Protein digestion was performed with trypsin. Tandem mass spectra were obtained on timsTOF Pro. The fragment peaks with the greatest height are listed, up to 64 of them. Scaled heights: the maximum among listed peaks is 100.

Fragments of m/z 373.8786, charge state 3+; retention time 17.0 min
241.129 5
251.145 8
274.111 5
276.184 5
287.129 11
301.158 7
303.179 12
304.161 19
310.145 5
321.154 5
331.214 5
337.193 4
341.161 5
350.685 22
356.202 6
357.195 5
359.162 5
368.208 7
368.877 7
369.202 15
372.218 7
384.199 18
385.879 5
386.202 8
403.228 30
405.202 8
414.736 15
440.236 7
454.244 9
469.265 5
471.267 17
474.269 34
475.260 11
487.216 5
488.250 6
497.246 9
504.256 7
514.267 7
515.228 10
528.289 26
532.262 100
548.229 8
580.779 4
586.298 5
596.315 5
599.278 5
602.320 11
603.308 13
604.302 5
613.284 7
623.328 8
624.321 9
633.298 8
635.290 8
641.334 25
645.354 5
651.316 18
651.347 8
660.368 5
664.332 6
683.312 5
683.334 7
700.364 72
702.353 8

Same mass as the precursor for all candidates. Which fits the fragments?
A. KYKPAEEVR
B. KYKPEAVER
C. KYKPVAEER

B, which is KYKPEAVER.

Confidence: 99%
Annotation: 304.161 y2, 403.228 y3, 474.269 y4, 603.308 y5, 700.364 y6, 350.685 y6^2+, 414.736 y7^2+, 386.202 y3-17, 683.334 y6-17, 368.208 parent-17^3+